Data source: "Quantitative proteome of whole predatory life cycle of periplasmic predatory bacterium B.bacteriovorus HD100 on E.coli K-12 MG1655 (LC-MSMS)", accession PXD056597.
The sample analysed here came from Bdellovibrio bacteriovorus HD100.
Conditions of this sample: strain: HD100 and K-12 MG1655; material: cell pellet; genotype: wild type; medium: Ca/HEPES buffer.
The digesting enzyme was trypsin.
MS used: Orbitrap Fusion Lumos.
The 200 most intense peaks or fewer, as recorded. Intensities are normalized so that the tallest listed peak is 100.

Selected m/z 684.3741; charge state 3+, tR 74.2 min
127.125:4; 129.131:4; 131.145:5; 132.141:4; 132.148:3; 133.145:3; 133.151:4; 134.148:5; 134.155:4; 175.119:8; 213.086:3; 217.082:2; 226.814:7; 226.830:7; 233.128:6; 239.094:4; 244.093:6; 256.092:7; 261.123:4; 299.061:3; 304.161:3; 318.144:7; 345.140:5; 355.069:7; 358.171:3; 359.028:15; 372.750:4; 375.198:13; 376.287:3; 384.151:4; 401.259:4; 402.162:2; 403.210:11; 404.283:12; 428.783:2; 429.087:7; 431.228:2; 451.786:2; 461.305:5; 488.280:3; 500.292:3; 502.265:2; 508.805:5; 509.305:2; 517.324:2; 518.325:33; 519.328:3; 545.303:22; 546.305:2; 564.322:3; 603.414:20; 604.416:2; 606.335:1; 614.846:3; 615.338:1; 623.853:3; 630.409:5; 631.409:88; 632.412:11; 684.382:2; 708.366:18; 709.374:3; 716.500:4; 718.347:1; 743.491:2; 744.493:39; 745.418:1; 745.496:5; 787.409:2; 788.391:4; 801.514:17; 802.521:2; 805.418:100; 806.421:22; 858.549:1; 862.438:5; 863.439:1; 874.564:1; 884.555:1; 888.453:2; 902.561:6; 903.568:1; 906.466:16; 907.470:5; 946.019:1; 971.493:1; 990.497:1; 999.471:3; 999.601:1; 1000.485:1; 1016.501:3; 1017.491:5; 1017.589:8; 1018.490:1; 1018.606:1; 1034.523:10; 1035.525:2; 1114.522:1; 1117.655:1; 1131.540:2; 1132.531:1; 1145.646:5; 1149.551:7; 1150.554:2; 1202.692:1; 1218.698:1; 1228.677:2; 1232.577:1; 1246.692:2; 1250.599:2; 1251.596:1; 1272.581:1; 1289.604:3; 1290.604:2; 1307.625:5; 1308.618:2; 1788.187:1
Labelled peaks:
mz,ion
127.125,reporter ion
129.131,reporter ion
131.145,reporter ion
132.141,reporter ion
132.148,reporter ion
133.145,reporter ion
133.151,reporter ion
134.148,reporter ion
134.155,reporter ion
175.119,y(1)
217.082,int TD
233.128,int PY-CO
244.093,int DQ
261.123,int PY
304.161,y(2)
318.144,int PYG
345.140,int TDQ
358.171,y(3)-NH3
375.198,y(3)
376.287,a(1)
402.162,int GTDQ
403.210,y(7) 2+
404.283,b(1)
431.228,int PYGI
461.305,b(2)
488.280,y(4)
502.265,int PYGIA
518.325,b(3)
519.328,b(3) 13C
545.303,y(5)
546.305,y(5) 13C
603.414,a(4)
604.416,a(4) 13C
631.409,b(4)
632.412,b(4) 13C
708.366,y(6)
709.374,y(6) 13C
716.500,a(5)
744.493,b(5)
745.496,b(5) 13C
787.409,y(7)-H2O
788.391,y(7)-NH3
801.514,b(6)
802.521,b(6) 13C
805.418,y(7)
806.421,y(7) 13C
874.564,a(7)
884.555,b(7)-H2O
888.453,y(8)-H2O
902.561,b(7)
903.568,b(7) 13C
906.466,y(8)
907.470,y(8) 13C
1017.491,y(9)-NH3
1017.589,b(8)
1018.490,y(9)-NH3 13C
1034.523,y(9)
1035.525,y(9) 13C
1117.655,a(9)
1131.540,y(10)-H2O
1145.646,b(9)
1149.551,y(10)
1150.554,y(10) 13C
1218.698,a(10)
1228.677,b(10)-H2O
1232.577,y(11)-H2O
1246.692,b(10)
1250.599,y(11)
1251.596,y(11) 13C
1289.604,y(12)-H2O
1290.604,y(12)-H2O 13C
1307.625,y(12)
1308.618,y(12) 13C
First choice: [TMTpro]-VGGLLGTDQTPYGIAER (very high, 99%)
Mods: a TMTpro tag on the N-terminus | Matched intensity: 83% | Bond coverage: 16 of 16 | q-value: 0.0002 | From protein: HemG protein (hemG, Q6MHT4) | Protein positions: 36-52 | Organism: Bdellovibrio bacteriovorus | Precursor neutral mass: 2050.100 Da